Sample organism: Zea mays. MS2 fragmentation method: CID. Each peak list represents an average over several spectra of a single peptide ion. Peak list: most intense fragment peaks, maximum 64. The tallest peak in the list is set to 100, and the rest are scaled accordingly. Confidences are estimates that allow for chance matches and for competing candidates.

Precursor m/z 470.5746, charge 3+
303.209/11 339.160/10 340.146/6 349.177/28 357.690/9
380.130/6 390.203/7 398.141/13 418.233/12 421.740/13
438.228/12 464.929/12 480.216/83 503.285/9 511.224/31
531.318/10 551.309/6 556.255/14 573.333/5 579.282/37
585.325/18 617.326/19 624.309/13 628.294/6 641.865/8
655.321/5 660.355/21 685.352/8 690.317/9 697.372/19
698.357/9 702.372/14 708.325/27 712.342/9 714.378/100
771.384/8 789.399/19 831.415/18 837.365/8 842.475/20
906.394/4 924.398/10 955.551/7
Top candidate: FKPLSEEVMSSR - 0.99
PTMs: none | Theoretical neutral mass: 1408.7021 Da | Cleavages seen: 6 of 11 | Residues whose order the peaks leave open: F1-L4, S10-R12
Marked peaks: y3 349.177; y4 480.216; y5 579.282; y6 708.325; y7 837.365; y8 924.398; b5 573.333; b6 702.372; b7 831.415; y6-H2O 690.317; y8-H2O 906.394; b6-NH3 685.352; int. PLSEE 556.255; int. PLSEEV 655.321